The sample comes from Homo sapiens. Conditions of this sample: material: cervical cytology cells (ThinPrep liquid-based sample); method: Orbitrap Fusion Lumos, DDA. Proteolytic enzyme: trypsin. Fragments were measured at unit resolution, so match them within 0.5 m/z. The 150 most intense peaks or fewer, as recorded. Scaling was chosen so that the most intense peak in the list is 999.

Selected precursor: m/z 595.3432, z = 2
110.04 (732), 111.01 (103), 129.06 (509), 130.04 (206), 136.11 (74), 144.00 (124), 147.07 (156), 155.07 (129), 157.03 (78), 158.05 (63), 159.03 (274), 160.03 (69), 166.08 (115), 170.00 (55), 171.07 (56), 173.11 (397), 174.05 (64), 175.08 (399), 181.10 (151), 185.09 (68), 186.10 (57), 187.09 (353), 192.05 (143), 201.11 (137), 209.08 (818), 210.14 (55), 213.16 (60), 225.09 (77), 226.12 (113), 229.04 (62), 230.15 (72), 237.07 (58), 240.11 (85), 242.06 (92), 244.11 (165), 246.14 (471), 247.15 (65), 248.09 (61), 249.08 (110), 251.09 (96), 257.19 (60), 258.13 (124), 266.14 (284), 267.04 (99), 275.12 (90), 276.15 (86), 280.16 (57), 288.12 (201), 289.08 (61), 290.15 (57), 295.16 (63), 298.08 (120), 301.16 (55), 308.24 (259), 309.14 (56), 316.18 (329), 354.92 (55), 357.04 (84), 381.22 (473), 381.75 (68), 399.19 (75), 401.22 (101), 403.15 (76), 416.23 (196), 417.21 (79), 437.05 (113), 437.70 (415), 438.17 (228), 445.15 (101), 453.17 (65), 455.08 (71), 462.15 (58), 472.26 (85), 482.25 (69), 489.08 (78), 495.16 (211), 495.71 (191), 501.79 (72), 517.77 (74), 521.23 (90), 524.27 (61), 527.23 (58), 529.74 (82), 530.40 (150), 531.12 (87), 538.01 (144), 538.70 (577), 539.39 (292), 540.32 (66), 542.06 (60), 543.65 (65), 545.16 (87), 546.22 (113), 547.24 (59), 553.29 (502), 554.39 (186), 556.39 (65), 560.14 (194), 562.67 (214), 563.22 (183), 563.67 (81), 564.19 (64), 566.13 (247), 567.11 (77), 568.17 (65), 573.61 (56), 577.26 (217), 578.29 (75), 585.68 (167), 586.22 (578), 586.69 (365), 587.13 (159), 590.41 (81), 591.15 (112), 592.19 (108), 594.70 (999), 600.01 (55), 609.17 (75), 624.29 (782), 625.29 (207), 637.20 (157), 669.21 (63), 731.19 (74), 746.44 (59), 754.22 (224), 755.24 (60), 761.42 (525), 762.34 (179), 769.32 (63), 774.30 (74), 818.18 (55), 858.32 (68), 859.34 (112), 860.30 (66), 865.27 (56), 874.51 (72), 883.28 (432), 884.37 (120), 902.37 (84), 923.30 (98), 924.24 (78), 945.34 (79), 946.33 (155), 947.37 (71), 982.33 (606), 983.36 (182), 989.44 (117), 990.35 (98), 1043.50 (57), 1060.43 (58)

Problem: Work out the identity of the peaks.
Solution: y1 at 175.08, y3 at 416.23, y4 at 553.29, y5 at 624.29, y6 at 761.42, y6 2+ at 381.22, y7 at 874.51, y7 2+ at 437.70, y8 at 989.44, y9 2+ at 538.70, b2 at 201.11, b3 at 316.18, b5 at 566.13, b6 at 637.20, b7 at 774.30, b8 at 902.37, y1-H2O at 157.03, y3-NH3 at 399.19, b3-H2O at 298.08, a2 at 173.11, a4 at 401.22, a7 at 746.44, y2 or a3 at 288.12, parent-H2O 2+ at 586.22, immonium H at 110.04, y4 isotope at 554.39, b5 isotope at 567.11, y5 isotope at 625.29, y6 isotope at 762.34

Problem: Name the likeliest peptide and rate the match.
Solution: LSDLHAHKLR
P(correct): 99%
Close rivals: none in contention

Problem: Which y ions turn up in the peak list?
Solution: y1, y3, y4, y5, y6, y7, y8 and y9.

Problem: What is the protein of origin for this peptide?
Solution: Hemoglobin subunit alpha (HBA1, P69905), residues 84 to 93; number of other genes with the same peptide: 1.